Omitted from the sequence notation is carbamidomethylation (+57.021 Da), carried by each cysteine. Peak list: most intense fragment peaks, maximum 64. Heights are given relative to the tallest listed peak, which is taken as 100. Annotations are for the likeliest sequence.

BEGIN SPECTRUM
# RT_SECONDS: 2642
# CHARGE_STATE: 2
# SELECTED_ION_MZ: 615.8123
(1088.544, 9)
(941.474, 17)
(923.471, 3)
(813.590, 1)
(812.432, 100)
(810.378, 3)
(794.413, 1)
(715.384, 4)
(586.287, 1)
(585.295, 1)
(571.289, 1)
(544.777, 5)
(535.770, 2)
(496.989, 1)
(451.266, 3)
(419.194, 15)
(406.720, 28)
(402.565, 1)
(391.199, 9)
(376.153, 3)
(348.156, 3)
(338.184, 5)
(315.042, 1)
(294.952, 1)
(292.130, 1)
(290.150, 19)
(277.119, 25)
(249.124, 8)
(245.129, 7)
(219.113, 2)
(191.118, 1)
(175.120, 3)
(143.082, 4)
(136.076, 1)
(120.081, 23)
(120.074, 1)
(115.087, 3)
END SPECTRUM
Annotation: 175.120 = y(1), 338.184 = y(2), 451.266 = y(3), 715.384 = y(5), 812.432 = y(6), 406.720 = y(6)++, 941.474 = y(7), 1088.544 = y(8), 544.777 = y(8)++, 143.082 = b(2), 290.150 = b(3), 419.194 = b(4), 923.471 = y(7)-H2O, 535.770 = y(8)-H2O++, 571.289 = y(9)-H2O++, 115.087 = a(2), 391.199 = a(4), 191.118 = int(AF-CO), 219.113 = int(AF), 249.124 = int(FE-CO), 277.119 = int(FE), 348.156 = int(AFE), 120.081 = imm F, 136.076 = imm Y
Peptide matches:
* AAFEPTYIYR - secure
Molecular formula: C59H83N13O16; Theoretical neutral mass: 1229.6081 Da; Precursor mass error: +1.6 ppm; Backbone bonds with an ion: 7 of 9; Residues whose order the peaks leave open: T6-Y7

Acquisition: The sample analysed here came from Homo sapiens. The spectra were recorded with HCD fragmentation.